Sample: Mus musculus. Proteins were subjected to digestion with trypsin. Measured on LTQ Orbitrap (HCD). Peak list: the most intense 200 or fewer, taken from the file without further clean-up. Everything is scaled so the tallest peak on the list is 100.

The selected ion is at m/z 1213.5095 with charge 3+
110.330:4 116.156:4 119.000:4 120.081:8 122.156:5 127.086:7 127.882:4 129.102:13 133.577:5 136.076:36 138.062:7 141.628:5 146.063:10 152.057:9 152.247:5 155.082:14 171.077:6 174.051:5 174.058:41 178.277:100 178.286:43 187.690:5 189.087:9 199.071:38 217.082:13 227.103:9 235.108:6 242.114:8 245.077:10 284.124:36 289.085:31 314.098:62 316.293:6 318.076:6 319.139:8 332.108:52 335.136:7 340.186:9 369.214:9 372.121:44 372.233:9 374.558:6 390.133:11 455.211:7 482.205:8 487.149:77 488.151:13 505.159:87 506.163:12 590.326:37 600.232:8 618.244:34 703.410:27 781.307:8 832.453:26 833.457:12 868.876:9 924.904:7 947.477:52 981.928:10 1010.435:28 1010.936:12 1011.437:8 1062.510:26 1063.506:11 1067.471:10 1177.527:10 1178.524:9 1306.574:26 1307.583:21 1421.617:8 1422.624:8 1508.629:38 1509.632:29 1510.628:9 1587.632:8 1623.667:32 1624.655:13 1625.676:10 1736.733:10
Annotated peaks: 505.16 -> b4 | 487.15 -> b4-H2O | 314.10 -> internal DTD-H2O | 332.11 -> internal DTD | 947.48 -> y8 | 372.12 -> b3-H2O | 174.06 -> b1 | 199.07 -> internal DT-H2O | 1508.63 -> y13 | 590.33 -> y5 | 136.08 -> imm. Y | 284.12 -> internal GPE | 618.24 -> b5 | 1623.67 -> y14 | 289.09 -> b2 | 1509.63 -> y13 13C | 1010.44 -> y18(2+) | 703.41 -> y6 | 832.45 -> y7 | 1062.51 -> y9 | 1306.57 -> y11 | 1307.58 -> y11 13C | 155.08 -> internal GP | 129.10 -> y1-H2O | 488.15 -> b4-H2O 13C | 217.08 -> internal DT | 833.46 -> y7 13C | 1010.94 -> y18(2+) 13C | 506.16 -> b4 13C | 1063.51 -> y9 13C | 390.13 -> b3 | 245.08 -> internal DE | 981.93 -> y17(2+) | 1177.53 -> y10 | 1736.73 -> y15 | 146.06 -> a1 | 868.88 -> y15(2+) | 340.19 -> internal PEL | 1510.63 -> y13 13C2 | 1178.52 -> y10 13C | 189.09 -> internal DT-CO | 227.10 -> internal PE | 482.21 -> internal FGNY | 1011.44 -> y18(2+) 13C2 | 120.08 -> imm. F | 781.31 -> b6 | 319.14 -> internal FGN | 600.23 -> b5-H2O | 455.21 -> internal PELD | 335.14 -> internal GNY | 127.09 -> internal GP-CO
Assignment: [Acetyl]-MDTDLYDEFGNYIGPELDSDEDDDELGRETK [almost certain]
Mods: acetylation on the N-terminus
Calculated monoisotopic mass: 3637.5050 Da
Precursor mass error: +0.5 ppm
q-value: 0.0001
Protein match: 116 kDa U5 small nuclear ribonucleoprotein component (Eftud2, O08810)
Protein positions: 1-31
Protein's organism: Mus musculus
Measured neutral mass: 3637.507 Da